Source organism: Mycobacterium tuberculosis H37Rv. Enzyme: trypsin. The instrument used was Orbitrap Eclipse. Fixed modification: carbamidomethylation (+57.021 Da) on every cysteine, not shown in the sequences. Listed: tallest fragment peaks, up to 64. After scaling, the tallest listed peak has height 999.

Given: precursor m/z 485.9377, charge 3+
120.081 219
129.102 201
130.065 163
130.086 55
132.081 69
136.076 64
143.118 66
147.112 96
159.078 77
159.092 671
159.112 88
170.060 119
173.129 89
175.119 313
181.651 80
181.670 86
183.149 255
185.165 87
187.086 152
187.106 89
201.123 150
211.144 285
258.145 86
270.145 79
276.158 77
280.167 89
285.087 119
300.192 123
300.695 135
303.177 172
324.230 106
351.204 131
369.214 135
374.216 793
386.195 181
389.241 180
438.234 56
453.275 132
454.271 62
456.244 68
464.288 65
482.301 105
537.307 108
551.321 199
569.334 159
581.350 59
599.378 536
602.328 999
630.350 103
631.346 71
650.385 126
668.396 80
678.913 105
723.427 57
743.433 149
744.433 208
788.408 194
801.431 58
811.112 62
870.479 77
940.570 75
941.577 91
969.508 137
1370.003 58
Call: LPLSASVWDIAQR 0.98
PTMs: none | Elemental formula: C66H106N18O19 | Mass error: +2.1 ppm | Intensity explained: 54% | Backbone bonds with an ion: 10 of 12
Assigned peaks:
120.081 219 ?
129.102 201 ?
130.065 163 ?
130.086 55 ?
132.081 69 ?
136.076 64 ?
143.118 66 ?
147.112 96 ?
159.078 77 internal SA
159.092 671 immonium W
159.112 88 ?
170.060 119 ?
173.129 89 internal LS-CO
175.119 313 y1
181.651 80 ?
181.670 86 ?
183.149 255 a2
185.165 87 ?
187.086 152 ?
187.106 89 ?
201.123 150 internal LS
211.144 285 b2
258.145 86 internal ASV
270.145 79 ?
276.158 77 ?
280.167 89 ?
285.087 119 ?
300.192 123 ?
300.695 135 ?
303.177 172 y2
324.230 106 b3
351.204 131 ?
369.214 135 internal PLSA
374.216 793 y3
386.195 181 y6-NH3^2
389.241 180 ?
438.234 56 ?
453.275 132 ?
454.271 62 ?
456.244 68 internal PLSAS
464.288 65 b5-H2O
482.301 105 b5
537.307 108 ?
551.321 199 b6-H2O
569.334 159 b6
581.350 59 ?
599.378 536 ?
602.328 999 y5
630.350 103 ?
631.346 71 ?
650.385 126 b7-H2O
668.396 80 b7
678.913 105 ?
723.427 57 ?
743.433 149 ?
744.433 208 ?
788.408 194 y6
801.431 58 ?
811.112 62 ?
870.479 77 ?
940.570 75 ?
941.577 91 ?
969.508 137 b9
1370.003 58 ?